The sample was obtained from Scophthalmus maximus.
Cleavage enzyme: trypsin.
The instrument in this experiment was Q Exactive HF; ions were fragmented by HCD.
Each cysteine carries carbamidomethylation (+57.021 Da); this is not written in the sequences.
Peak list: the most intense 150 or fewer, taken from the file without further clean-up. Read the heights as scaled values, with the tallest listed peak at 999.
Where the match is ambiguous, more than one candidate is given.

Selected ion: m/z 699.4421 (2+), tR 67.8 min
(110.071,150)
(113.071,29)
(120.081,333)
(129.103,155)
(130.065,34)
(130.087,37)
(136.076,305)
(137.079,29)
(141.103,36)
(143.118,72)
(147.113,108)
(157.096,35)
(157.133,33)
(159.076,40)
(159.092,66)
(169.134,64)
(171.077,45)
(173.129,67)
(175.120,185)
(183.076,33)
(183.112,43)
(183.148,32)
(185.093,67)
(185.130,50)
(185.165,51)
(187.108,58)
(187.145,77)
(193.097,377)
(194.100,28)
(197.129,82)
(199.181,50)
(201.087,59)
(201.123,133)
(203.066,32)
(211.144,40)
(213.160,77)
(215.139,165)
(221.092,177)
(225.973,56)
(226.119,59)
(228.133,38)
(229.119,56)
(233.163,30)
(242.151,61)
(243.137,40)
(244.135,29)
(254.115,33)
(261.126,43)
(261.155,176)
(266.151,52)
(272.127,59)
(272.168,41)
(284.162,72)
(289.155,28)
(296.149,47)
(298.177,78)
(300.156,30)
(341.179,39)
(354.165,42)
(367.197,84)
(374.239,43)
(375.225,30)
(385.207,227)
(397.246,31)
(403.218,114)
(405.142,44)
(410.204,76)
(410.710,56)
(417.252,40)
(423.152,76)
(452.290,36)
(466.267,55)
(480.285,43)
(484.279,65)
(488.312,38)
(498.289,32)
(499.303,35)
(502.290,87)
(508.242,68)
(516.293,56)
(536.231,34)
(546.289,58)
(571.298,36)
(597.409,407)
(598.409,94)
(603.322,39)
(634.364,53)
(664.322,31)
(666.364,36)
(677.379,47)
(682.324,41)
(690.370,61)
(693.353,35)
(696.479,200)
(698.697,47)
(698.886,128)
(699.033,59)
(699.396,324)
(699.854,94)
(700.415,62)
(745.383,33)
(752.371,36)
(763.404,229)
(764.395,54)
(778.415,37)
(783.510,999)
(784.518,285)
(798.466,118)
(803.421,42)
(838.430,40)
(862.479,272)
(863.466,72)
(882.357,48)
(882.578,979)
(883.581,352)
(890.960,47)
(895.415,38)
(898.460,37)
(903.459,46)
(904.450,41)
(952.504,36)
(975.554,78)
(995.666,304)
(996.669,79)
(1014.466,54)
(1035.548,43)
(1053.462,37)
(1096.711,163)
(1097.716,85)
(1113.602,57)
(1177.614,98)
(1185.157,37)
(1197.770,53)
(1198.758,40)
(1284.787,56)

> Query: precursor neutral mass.
1396.870 Da [(m/z − 1.00728) × 2].

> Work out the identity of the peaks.
a2 = 173.129 | y1 = 175.120 | b2-H2O = 183.112 | b2 = 201.123 | b3-H2O = 284.162 | a4 = 375.225 | b4-H2O = 385.207 | int SVPL = 397.246 | b4 = 403.218 | b5-H2O = 498.289 | y5 = 597.409 | y5 iso1 = 598.409 | y6 = 696.479 | y7 = 783.510 | y7 iso1 = 784.518 | y8 = 882.578 | y8 iso1 = 883.581 | y9 = 995.666 | y9 iso1 = 996.669 | y10 = 1096.711 | y10 iso1 = 1097.716 | y11 = 1197.770 | y12 = 1284.787

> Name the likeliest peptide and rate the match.
ISTTLVSVPLIVR, probability 99%
Probable second peptide in the scan: GYSDIVEM[Oxidation]LLNK, charge 2, m/z 699.36; its peaks: y1 = 147.113 | b2 = 221.092 | y2 = 261.155 | y3 = 374.239 | b4 = 423.152 | y5 = 634.364 | y6 = 763.404 | y8 = 975.554 | y10 = 1177.614